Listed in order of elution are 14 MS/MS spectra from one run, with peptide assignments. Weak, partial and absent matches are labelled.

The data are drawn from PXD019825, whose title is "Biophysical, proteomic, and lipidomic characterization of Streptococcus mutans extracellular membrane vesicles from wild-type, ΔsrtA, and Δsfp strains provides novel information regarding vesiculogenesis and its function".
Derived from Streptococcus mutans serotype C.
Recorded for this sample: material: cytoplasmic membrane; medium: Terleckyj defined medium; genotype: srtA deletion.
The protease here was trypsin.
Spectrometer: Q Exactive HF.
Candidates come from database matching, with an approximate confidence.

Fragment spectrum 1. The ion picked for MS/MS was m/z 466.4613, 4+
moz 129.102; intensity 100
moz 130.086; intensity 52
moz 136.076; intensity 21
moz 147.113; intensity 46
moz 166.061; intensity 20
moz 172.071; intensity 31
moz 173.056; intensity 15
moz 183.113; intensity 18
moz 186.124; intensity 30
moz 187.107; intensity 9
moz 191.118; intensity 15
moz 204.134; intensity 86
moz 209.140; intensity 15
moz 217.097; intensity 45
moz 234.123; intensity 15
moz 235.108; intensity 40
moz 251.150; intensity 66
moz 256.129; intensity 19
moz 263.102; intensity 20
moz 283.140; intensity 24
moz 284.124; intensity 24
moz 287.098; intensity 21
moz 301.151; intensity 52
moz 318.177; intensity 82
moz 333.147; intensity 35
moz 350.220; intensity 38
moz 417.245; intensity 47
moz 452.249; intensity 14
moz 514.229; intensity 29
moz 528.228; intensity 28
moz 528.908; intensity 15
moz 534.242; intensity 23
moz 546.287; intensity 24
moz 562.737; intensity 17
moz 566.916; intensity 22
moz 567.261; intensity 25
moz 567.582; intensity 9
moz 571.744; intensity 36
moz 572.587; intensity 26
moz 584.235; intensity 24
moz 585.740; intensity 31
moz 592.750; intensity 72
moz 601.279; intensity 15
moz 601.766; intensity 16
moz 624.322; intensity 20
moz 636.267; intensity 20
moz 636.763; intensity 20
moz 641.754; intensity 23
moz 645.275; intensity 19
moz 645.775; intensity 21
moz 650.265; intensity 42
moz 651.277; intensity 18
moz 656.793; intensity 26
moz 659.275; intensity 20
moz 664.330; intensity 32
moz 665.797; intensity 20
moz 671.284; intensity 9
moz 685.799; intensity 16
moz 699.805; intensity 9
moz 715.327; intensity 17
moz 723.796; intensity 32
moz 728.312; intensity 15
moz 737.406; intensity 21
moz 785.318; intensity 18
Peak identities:
147.113 y1 +K
204.134 y2 +G
318.177 y3 +N
417.245 y4 +V
546.287 y5 +E
601.279 y11++
665.797 y12++ +E
715.327 y13++ +V
534.242 y15+++ +GN
572.587 y16+++ +D
263.102 b2 +FD
585.740 b11++
659.275 b12++ +F
723.796 b13++ +E
129.102 y1-H2O
130.086 y1-NH3
186.124 y2-H2O
187.107 y2-NH3
301.151 y3-NH3
656.793 y12-H2O++
650.265 b12-H2O++
235.108 a2
287.098 internal DGN
Candidate: FDGNVEVKEGGFEVNGK with a calcium ion in place of two protons (+37.947 Da) (unlocalised), 90%

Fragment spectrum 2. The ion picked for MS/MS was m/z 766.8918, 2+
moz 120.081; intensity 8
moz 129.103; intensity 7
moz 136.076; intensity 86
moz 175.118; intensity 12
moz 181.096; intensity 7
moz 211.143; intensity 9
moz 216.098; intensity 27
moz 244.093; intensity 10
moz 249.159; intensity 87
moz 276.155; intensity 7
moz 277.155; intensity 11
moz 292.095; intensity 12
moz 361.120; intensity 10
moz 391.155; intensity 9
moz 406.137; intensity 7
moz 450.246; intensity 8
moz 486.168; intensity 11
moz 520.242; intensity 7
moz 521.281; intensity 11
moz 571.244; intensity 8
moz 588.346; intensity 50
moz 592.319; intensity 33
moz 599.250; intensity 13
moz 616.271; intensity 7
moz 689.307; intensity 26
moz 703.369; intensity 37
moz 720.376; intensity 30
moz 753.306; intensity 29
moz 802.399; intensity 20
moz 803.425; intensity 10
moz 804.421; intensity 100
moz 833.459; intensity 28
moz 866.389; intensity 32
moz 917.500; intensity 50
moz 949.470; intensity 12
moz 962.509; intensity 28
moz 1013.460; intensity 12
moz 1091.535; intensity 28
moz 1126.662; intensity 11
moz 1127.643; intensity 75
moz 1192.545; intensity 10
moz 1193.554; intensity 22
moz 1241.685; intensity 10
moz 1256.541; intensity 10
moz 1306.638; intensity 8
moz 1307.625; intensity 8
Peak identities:
175.118 y1 +R
588.346 y5
703.369 y6 +N[Deamidated]
804.421 y7 +T
917.500 y8 +I
1127.643 y10 +PL
1241.685 y11 +N
292.095 b3 +SGM[Oxidation]
406.137 b4 +N
616.271 b6 +PL
450.246 y8-H2O++
486.168 b5-NH3
599.250 b6-NH3
Candidate: SGM[Oxidation]NPLITN[Deamidated]SLVNR, 98%
PTMs: oxidation on M3 and deamidation on N9 | Share of listed intensity explained: 37% | Order not shown by the fragments: S1-M3, P5-L6, S10-N13

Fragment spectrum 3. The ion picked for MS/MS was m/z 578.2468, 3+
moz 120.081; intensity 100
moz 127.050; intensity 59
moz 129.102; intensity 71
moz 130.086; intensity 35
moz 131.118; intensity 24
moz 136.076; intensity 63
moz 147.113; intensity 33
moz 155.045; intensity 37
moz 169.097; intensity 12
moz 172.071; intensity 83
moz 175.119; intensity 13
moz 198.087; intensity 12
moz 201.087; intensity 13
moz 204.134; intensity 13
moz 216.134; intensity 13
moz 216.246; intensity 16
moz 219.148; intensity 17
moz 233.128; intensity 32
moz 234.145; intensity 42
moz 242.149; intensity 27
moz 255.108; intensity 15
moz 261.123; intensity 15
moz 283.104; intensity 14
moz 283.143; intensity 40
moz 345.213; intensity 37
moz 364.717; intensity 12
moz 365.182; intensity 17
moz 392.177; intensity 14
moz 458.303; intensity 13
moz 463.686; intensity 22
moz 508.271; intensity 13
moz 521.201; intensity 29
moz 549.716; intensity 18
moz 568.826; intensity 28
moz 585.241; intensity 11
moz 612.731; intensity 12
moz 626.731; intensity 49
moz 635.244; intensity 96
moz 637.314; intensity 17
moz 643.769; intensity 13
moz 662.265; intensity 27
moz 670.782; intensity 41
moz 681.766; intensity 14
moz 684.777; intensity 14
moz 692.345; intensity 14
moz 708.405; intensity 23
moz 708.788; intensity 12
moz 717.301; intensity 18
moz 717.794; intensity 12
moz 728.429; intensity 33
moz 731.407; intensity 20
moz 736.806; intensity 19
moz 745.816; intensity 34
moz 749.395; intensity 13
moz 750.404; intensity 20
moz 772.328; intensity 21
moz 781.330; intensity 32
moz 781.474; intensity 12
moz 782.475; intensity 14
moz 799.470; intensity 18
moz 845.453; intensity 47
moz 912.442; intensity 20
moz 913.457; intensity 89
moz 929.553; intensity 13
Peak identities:
147.113 y1 +K
234.145 y2 +S
365.182 y3 +M
692.345 y6 +NNV
643.769 y11++
717.301 y12++ +F
745.816 y13++ +G
781.330 y14++ +A
172.071 b2 +GN
129.102 y1-H2O
130.086 y1-NH3
216.134 y2-H2O
585.241 y10-H2O++
708.788 y12-NH3++
736.806 y13-H2O++
772.328 y14-H2O++
155.045 b2-NH3
283.104 b4-NH3
120.081 immonium F
Candidate: GNAGFVNLDDNNVMSK with a calcium ion in place of two protons (+37.947 Da) (unlocalised), 90%

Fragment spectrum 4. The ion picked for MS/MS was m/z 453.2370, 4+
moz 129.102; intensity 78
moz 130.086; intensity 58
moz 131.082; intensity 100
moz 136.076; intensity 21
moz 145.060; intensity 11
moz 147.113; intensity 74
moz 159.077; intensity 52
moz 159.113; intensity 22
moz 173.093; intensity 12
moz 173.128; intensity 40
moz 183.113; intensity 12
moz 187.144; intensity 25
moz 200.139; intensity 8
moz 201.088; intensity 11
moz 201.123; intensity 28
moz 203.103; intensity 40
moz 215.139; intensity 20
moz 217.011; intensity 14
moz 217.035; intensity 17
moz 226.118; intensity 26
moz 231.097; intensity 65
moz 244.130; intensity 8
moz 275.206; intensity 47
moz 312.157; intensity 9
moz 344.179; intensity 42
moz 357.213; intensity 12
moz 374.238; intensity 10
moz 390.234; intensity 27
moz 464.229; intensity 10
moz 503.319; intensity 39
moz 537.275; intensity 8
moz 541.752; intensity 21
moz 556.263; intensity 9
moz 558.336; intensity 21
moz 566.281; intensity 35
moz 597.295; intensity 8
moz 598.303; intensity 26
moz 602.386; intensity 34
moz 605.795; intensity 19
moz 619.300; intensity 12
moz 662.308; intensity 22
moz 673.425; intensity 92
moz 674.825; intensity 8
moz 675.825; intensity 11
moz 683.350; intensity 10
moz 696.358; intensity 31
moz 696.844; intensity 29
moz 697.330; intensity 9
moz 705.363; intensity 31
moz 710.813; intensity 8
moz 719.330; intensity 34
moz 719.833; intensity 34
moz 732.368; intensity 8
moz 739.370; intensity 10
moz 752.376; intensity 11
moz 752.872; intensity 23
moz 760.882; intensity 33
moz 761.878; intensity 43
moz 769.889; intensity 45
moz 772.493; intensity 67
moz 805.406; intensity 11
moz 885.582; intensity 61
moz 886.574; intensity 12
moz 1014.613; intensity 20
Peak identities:
147.113 y1 +K
374.238 y3 +NL
598.303 y10++
705.363 y12++ +TI
769.889 y13++ +E
805.406 y14++ +A
537.275 y14+++
566.281 y15+++ +S
201.123 b2 +IS
129.102 y1-H2O
130.086 y1-NH3
357.213 y3-NH3
696.358 y12-H2O++
760.882 y13-H2O++
183.113 b2-H2O
173.128 a2
344.179 internal ETI
Candidate: ISAETIIKEQGLDNLK, carrying a calcium ion in place of two protons (+37.947 Da) at an undetermined site, 90%

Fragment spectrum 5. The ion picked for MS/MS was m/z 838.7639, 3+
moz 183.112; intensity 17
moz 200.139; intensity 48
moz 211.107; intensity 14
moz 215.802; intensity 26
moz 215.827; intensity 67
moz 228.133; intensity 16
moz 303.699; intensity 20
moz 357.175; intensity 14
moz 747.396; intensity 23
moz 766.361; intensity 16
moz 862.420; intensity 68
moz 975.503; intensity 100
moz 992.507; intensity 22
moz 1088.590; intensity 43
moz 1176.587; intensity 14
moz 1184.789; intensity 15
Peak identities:
747.396 y7
862.420 y8 +D
975.503 y9 +I
1088.590 y10 +I
228.133 b2 +QV
357.175 b3 +E
211.107 b2-NH3
200.139 a2
Candidate: QVELNQAKDEAAQIIDNAKETGK isolated at M+1, 70% or QVELN[Deamidated]QAKDEAAQIIDNAKETGK, 15%
A deamidated peptide is hard to tell from a heavier isotope of the unmodified one.

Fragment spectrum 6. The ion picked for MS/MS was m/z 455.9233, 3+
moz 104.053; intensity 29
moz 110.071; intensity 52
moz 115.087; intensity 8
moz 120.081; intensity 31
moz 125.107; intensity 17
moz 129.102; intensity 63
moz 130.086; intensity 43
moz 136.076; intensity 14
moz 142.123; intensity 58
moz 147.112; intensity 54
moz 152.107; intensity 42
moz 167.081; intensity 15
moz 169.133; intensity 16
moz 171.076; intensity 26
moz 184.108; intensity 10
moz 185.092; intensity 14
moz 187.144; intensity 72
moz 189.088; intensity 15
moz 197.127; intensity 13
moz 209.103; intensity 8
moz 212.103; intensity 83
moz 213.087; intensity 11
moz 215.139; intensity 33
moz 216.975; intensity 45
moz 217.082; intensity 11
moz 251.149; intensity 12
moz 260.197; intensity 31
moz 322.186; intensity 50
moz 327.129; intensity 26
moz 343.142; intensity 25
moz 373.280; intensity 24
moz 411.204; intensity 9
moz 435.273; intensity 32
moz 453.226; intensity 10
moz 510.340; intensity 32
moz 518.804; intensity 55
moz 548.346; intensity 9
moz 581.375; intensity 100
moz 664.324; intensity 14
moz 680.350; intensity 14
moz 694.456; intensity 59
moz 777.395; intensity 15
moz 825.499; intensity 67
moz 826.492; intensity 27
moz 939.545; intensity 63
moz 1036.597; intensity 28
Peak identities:
147.112 y1 +K
260.197 y2 +L
373.280 y3 +L
187.144 y3++
510.340 y4 +H
581.375 y5 +A
694.456 y6 +L
825.499 y7 +M
939.545 y8 +N
1036.597 y9 +P
518.804 y9++
215.139 b2 +LT
129.102 y1-H2O
130.086 y1-NH3
197.127 b2-H2O
184.108 internal PN-CO
185.092 internal DP-CO
189.088 internal TD-CO
209.103 internal AH
212.103 internal PN
213.087 internal DP
217.082 internal TD
251.149 internal HL
322.186 internal LAH
327.129 internal DPN
343.142 internal PNM
435.273 internal LAHL
453.226 internal MLAH
664.324 internal PNMLAH
104.053 immonium M
110.071 immonium H
Candidate: LTDPNMLAHLLK, 99%
PTMs: none | Share of listed intensity explained: 77% | Order not shown by the fragments: L1-T2

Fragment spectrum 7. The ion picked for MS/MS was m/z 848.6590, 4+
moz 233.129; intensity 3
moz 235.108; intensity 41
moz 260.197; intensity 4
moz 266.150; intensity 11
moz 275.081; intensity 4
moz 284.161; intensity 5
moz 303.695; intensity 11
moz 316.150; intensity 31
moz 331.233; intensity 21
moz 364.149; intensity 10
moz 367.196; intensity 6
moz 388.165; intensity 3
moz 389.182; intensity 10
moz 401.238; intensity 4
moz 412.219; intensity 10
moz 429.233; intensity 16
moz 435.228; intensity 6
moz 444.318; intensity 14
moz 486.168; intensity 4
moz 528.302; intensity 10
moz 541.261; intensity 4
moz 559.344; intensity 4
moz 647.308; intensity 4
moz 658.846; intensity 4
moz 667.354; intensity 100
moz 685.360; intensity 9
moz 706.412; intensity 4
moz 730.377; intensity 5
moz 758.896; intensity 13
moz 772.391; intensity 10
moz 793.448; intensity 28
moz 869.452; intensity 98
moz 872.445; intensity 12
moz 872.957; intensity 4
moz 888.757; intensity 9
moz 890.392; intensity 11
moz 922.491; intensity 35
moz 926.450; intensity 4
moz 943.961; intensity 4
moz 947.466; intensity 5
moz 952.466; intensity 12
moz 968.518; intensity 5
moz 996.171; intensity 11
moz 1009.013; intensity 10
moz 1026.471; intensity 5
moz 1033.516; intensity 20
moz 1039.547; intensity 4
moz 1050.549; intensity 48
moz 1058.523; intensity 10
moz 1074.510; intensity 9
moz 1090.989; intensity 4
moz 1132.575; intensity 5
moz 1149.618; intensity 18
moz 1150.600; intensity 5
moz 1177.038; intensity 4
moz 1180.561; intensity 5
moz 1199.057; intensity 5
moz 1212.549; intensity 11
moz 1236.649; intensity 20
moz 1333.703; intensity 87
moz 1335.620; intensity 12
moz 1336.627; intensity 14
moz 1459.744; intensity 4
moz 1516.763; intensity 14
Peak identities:
685.360 y5
772.391 y6 +S
869.452 y7 +P
435.228 y7++
968.518 y8 +V
1039.547 y9 +A
996.171 y27+++
1026.471 b19++
1090.989 b20++ +E
1177.038 b22++ +TA
1212.549 b23++ +A
667.354 y5-H2O
486.168 b5-NH3
926.450 b9-H2O
266.150 internal VPS-H2O
284.161 internal VPS
Candidate: SGM[Oxidation]NPLITNSLVNRTDDNAETAAVPSYSFIR + a sodium ion in place of a proton (+21.982 Da) (site open), 40%

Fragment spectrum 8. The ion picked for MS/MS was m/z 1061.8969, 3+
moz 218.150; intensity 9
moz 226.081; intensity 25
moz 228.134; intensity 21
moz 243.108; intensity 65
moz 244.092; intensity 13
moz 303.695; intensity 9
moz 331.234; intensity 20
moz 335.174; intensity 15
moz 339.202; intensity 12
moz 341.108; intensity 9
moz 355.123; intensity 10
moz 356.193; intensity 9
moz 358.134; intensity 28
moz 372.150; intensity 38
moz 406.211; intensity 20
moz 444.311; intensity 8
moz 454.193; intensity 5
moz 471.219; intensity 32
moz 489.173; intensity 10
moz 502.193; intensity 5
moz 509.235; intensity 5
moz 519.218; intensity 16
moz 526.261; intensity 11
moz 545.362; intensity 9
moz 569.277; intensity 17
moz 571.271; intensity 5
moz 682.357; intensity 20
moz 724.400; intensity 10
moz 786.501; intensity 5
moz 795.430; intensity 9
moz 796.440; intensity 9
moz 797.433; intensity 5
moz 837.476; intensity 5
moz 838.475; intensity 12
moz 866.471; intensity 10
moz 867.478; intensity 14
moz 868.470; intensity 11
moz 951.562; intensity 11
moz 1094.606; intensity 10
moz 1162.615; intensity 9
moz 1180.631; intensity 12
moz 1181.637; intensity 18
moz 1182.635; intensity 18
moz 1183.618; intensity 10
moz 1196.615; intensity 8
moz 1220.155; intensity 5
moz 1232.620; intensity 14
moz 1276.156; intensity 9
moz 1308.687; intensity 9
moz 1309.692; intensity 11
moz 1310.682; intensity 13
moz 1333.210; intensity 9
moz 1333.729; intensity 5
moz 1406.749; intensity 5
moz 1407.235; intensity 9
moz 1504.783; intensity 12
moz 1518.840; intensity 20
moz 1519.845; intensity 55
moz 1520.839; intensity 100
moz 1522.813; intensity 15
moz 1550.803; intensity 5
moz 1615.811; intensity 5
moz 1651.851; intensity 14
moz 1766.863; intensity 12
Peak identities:
218.150 y2 +AK
331.234 y3 +L
444.311 y4 +I
545.362 y5 +T
786.501 y7 +IQ
1232.620 y11
1504.783 y14 +SGK
1162.615 y21++
243.108 b2 +NQ
372.150 b3 +E
519.218 b4 +F
1196.615 b10
1550.803 b13 +QLL
1615.811 y15-NH3
226.081 b2-NH3
355.123 b3-NH3
502.193 b4-NH3
Candidate: NQEFINIVTHQLLQSGKSDEDIQTILAK isolated at M+1, 70% or NQEFIN[Deamidated]IVTHQLLQSGKSDEDIQTILAK, 15%

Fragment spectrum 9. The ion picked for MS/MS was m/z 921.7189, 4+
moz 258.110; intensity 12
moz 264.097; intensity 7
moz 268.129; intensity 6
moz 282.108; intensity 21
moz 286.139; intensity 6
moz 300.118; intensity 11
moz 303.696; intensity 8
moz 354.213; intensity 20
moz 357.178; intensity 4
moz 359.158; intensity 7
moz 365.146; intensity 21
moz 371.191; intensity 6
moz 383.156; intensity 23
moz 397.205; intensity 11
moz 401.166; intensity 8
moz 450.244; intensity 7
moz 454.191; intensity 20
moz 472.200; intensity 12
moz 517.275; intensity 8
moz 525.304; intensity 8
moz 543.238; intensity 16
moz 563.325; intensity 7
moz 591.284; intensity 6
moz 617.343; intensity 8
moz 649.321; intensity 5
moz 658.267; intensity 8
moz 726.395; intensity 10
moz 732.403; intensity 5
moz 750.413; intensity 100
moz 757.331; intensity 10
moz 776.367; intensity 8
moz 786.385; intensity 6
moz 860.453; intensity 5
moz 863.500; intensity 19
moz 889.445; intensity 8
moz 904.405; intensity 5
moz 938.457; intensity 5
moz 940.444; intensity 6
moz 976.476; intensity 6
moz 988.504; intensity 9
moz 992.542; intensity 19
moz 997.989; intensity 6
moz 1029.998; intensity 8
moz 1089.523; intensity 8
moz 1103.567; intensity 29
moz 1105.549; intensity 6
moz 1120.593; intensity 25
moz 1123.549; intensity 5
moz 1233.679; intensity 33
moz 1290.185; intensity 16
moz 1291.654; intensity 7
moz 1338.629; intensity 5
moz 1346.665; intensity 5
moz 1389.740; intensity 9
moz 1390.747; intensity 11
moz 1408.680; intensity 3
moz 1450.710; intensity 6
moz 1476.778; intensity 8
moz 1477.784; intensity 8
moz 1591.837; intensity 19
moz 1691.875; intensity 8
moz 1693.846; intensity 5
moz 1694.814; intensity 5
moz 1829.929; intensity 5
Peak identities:
397.205 y3 +YSK
525.304 y4 +K
750.413 y6 +PQ
863.500 y7 +I
992.542 y8 +E
1120.593 y9 +Q
1233.679 y10 +I
617.343 y10++
1476.778 y13 +SGV
1591.837 y14 +D
1290.185 y23++
860.453 y23+++
300.118 b3 +DPS
401.166 b4 +T
472.200 b5 +A
543.238 b6 +A
658.267 b7 +D
757.331 b8 +V
904.405 b9 +F
1338.629 b13
1694.814 b16 +DQL
940.444 b18++ +GQ
732.403 y6-H2O
1103.567 y9-NH3
282.108 b3-H2O
383.156 b4-H2O
454.191 b5-H2O
258.110 internal QE
268.129 internal PST-H2O
286.139 internal PST
354.213 internal PQK
357.178 internal DQL
359.158 internal TAAD
371.191 internal IQE
517.275 internal PQKY
591.284 internal PHDQL
1477.784 y13 isotope
Candidate: DPSTAADVFSLPHDQLGQLVDSGVIQEIPQKYSK isolated at M+1, 90%
PTMs: none | Share of listed intensity explained: 73% | Order not shown by the fragments: D1-S3, S10-L11, P12-H13, D14-L16, G17-Q18, L19-V20, S22-V24, P29-Q30, Y32-K34

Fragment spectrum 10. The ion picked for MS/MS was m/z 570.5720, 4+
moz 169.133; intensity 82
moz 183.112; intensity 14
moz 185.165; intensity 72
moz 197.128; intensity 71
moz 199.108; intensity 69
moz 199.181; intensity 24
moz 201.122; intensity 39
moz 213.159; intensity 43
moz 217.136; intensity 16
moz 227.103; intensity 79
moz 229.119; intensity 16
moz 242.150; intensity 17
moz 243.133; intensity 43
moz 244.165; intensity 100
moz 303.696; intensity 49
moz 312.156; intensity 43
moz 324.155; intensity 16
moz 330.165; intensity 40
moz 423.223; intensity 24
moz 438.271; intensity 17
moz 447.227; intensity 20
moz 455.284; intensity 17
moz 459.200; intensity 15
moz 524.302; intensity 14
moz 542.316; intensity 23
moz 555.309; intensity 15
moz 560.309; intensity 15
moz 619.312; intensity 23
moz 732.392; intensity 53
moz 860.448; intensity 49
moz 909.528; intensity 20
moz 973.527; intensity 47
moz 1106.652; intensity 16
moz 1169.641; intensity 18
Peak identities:
244.165 y2 +PK
619.312 y5 +M[Oxidation]VE
732.392 y6 +L
860.448 y7 +Q
973.527 y8 +I
1169.641 y10 +PV
213.159 b2 +VI
455.284 b4 +LE
542.316 b5 +S
555.309 y5-CH4SO
524.302 b5-H2O
185.165 a2
312.156 internal LES-H2O
324.155 internal PEP
330.165 internal LES
423.223 internal VPEP
438.271 internal PVIQ
Candidate: VILESIEVPEPVIQLM[Oxidation]VEPK isolated at M+1, 90%
PTMs: oxidation on M16 | Share of listed intensity explained: 50% | Order not shown by the fragments: V1-I2, L3-E4, I6-E10, P11-V12, M16-E18, P19-K20

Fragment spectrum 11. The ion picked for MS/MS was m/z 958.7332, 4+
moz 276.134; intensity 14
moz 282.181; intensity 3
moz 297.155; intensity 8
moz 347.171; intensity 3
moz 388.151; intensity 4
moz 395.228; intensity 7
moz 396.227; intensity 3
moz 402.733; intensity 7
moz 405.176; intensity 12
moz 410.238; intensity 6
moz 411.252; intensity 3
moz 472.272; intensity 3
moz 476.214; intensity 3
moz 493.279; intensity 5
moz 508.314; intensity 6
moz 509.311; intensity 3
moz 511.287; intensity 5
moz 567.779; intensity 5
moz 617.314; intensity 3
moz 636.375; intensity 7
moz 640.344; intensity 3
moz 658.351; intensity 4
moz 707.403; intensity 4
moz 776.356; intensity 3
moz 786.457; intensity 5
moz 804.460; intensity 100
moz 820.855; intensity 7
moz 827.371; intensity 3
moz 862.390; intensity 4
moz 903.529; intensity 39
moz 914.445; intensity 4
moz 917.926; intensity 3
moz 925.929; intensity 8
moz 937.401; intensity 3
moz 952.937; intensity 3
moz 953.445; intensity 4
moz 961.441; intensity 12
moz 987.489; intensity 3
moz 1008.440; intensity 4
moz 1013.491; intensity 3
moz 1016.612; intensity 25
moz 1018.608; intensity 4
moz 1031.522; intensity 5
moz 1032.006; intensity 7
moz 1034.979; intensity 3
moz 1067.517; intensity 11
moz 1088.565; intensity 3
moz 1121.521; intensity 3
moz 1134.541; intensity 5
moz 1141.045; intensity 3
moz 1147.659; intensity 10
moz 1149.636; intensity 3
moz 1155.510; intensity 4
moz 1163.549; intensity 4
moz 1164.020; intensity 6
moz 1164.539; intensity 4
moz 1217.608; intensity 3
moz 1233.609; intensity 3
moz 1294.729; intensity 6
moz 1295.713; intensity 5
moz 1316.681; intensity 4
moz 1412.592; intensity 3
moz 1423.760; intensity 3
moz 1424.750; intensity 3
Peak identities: none made
Candidate: not identified

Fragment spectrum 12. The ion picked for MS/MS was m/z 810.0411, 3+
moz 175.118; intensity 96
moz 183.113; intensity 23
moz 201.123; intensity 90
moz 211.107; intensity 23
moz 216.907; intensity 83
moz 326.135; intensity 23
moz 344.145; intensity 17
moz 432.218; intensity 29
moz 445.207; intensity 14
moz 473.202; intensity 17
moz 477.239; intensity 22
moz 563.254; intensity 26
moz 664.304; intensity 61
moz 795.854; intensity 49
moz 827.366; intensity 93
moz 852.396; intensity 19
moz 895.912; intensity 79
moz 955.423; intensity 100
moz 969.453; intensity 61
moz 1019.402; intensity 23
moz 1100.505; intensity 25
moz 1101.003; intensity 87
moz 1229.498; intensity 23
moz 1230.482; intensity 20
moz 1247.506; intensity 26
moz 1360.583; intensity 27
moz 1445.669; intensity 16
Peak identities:
175.118 y1 +R
432.218 y4 +AAD
563.254 y5 +M
664.304 y6 +T
827.366 y7 +Y
955.423 y8 +Q
795.854 y14++
852.396 y15++ +I
895.912 y16++ +S
969.453 y17++ +F
1100.505 y19++ +DF
344.145 b3 +EVD
1247.506 b11
1360.583 b12 +L
211.107 b2-H2O
326.135 b3-H2O
473.202 b4-H2O
1229.498 b11-H2O
1230.482 b11-NH3
201.123 a2
Candidate: EVDFFSIGTNDLIQYTMAADR with a sodium ion in place of a proton (+21.982 Da) (unlocalised), 90%

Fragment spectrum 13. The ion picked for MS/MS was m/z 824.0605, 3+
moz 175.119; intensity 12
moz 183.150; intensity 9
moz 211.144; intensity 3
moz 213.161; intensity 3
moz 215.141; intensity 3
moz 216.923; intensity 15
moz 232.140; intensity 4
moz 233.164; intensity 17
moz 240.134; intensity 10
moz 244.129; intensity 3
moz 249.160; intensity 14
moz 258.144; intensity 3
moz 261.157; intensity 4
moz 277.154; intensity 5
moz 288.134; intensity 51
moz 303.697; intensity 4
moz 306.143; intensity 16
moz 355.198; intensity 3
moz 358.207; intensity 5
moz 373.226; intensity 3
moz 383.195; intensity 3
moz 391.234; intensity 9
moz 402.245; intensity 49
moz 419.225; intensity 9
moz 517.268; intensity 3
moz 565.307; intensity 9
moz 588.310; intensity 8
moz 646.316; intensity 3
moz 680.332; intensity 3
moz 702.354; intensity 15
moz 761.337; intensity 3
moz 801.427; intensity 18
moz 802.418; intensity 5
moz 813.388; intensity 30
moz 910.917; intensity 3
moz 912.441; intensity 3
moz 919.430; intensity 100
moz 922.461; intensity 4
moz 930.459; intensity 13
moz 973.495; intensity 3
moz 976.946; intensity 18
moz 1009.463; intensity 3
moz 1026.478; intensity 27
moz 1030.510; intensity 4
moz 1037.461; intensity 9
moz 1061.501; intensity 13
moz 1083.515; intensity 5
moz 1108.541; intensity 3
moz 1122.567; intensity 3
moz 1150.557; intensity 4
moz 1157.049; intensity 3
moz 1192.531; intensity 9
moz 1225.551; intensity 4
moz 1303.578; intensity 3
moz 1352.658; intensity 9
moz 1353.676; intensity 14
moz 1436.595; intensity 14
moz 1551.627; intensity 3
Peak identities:
175.119 y1 +R
232.140 y2 +G
402.245 y4 +GI
517.268 y5 +D
588.310 y6 +A
702.354 y7 +N
801.427 y8 +V
930.459 y9 +E
1061.501 y10 +M
1192.531 y11 +M
919.430 y17++
976.946 y18++ +D
1026.478 y19++ +V
306.143 b3 +GTF
419.225 b4 +I
1150.557 b11
912.441 y9-H2O
1303.578 y12-NH3
910.917 y17-NH3++
288.134 b3-H2O
391.234 a4
213.161 internal IV
233.164 internal FI-CO
261.157 internal FI
646.316 internal PD[Cation:Na]GIIQ
Candidate: GTFIVDPDGIIQMMEVNADGIGR with a sodium ion in place of a proton (+21.982 Da) (unlocalised), 90%

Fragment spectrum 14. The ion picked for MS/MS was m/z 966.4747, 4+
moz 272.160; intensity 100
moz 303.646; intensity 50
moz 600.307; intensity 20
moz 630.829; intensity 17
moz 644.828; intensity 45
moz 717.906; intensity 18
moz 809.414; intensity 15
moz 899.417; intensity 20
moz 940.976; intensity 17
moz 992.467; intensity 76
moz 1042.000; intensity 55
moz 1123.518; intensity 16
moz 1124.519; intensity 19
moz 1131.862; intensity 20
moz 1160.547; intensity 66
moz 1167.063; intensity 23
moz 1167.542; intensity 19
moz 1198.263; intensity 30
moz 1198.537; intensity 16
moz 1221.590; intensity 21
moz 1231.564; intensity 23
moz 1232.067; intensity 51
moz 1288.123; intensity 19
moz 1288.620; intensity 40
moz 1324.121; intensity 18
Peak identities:
899.417 y15++
992.467 y17++ +SV
1042.000 y18++ +V
1167.063 y20++ +SY
1231.564 y21++ +E
1288.123 y22++ +L
1221.590 y33+++
272.160 b3 +TVA
644.828 b13++
809.414 b16++ +LES
600.307 b12-H2O++
1232.067 y21++ isotope
1288.620 y22++ isotope
Candidate: TVALSGLDTLSHALESYVSVMASDFTRPWSMEAIR with a sodium ion in place of a proton (+21.982 Da) (unlocalised), 40%